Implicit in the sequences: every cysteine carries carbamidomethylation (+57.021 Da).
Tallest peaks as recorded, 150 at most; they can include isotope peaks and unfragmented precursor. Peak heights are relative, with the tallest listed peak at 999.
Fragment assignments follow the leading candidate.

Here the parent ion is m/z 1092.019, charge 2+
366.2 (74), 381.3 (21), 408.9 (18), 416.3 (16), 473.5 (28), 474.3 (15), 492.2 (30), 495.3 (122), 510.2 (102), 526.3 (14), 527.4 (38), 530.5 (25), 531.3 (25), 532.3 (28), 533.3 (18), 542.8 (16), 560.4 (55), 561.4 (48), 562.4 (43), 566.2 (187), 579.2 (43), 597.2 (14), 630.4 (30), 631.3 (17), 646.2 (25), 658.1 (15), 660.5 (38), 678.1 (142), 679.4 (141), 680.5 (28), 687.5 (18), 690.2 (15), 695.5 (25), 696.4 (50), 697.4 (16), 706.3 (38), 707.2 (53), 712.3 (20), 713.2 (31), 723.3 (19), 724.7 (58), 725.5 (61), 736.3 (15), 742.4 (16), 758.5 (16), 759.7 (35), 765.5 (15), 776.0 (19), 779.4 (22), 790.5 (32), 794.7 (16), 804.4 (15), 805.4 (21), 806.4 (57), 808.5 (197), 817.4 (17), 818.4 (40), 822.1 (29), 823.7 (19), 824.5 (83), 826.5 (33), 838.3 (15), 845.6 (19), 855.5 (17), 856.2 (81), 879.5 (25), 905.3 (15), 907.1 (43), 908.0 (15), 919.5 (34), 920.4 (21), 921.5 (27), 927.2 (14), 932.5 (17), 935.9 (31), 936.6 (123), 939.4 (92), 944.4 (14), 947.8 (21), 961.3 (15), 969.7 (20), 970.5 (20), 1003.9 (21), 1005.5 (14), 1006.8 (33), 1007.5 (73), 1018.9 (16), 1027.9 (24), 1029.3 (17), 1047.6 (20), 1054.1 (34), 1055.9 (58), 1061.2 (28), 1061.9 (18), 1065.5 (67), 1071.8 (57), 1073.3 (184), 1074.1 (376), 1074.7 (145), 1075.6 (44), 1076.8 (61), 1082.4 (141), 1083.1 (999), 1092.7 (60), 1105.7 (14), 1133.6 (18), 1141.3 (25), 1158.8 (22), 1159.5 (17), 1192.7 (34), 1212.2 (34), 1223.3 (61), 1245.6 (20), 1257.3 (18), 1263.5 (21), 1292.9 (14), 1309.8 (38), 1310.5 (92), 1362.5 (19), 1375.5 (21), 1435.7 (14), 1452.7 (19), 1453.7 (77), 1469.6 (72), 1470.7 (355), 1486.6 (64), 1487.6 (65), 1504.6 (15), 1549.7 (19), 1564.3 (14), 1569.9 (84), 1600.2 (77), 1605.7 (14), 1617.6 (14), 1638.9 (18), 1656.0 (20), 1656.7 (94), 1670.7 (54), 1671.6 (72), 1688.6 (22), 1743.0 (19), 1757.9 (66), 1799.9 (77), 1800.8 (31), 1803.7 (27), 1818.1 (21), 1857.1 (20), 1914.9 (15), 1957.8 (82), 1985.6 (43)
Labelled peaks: 366.2 is y3 | 495.3 is y4 | 566.2 is y5 | 679.4 is y6 | 808.5 is y7 | 936.6 is y8 | 1007.5 is y9 | 1310.5 is y12 | 1470.7 is y13 | 1569.9 is y14 | 1656.7 is y15 | 1757.9 is y16 | 879.5 is y16²⁺ | 1957.8 is y18 | 527.4 is b5 | 1375.5 is b13 | 790.5 is y7-H2O | 919.5 is y8-NH3 | 1453.7 is y13-NH3 | 510.2 is b5-NH3 | 695.5 is b7-H2O | 696.4 is b7-NH3 | 856.2 is b8-NH3 | 1486.6 is b14-H2O | 1487.6 is b14-NH3 | 1670.7 is b16-H2O | 1799.9 is b17-H2O | 1083.1 is precursor-H2O²⁺ | 680.5 is y6 M+1 | 697.4 is b7-NH3 M+1 | 920.4 is y8-NH3 M+1
Candidates, best first:
1. QPTVTSVCSESAQELAEGQR[+6.0201] (confidence 99%)
Modified residues: a heavy SILAC label on R20 | Calculated monoisotopic mass: 2182.0268 Da | Precursor neutral mass: 2182.023 Da

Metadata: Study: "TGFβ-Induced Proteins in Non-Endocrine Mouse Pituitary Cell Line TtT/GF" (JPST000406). Sample organism: Mus musculus. Sample conditions: strain: TtT/GF; material: cultured cells; silac mix: vehicle (light) and SB431542 TGFβ receptor I inhibitor (heavy); fraction: fraction 3. Digestion protease: trypsin. The mass spectrometer used for acquisition was LTQ Orbitrap. MS2 resolution: low (0.5 m/z tolerance).